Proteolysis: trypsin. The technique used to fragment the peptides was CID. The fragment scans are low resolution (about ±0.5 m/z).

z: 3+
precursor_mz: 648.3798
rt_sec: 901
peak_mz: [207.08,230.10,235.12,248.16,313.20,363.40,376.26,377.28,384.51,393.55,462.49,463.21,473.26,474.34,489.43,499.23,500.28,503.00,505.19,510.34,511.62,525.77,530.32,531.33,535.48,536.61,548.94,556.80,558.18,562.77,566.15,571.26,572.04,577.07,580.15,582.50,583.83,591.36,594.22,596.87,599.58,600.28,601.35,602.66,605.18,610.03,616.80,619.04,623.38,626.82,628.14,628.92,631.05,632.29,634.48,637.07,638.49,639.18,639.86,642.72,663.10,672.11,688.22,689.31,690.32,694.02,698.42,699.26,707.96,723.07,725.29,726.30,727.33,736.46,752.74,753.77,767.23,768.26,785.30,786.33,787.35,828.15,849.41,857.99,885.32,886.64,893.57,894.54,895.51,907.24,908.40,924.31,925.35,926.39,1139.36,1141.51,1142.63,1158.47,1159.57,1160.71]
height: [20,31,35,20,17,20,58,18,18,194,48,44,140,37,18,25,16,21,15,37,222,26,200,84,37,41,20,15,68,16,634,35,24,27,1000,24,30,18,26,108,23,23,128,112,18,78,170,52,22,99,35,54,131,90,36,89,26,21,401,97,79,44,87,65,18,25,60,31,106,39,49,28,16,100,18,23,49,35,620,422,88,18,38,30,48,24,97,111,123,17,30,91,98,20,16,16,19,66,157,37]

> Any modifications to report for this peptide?
Yes, a TMT 6/10/11-plex tag on the N-terminus and a TMT 6/10/11-plex tag on K14.

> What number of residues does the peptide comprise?
It contains 14 residues.

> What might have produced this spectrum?
[TMT6plex]-LRPEAQPHPSAGPK[TMT6plex]
Match probability: 0.99

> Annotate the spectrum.
y1 376.26
y1 isotope 377.28
y6++ 393.55
y2 473.26
y2 isotope 474.34
b2 499.23
y8++ 510.34
b7++ 511.62
y3 530.32
y3 isotope 531.33
b8++ 580.15
y4 601.35
y10++ 610.03
p-H2O+++ 642.72
y5 688.22
y12++ 723.07
b4 725.29
b4 isotope 726.30
y6 785.30
b6 924.31
b8 1158.47

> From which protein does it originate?
Tight junction protein 1 (TJP1, Q07157), residues 1171 to 1184.

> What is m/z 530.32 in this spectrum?
The ion y3 gives the peak at m/z 530.32; it corresponds to the last 3 residues (GPK), charge 1+.

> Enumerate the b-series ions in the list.
b2, b4, b6, b7 and b8.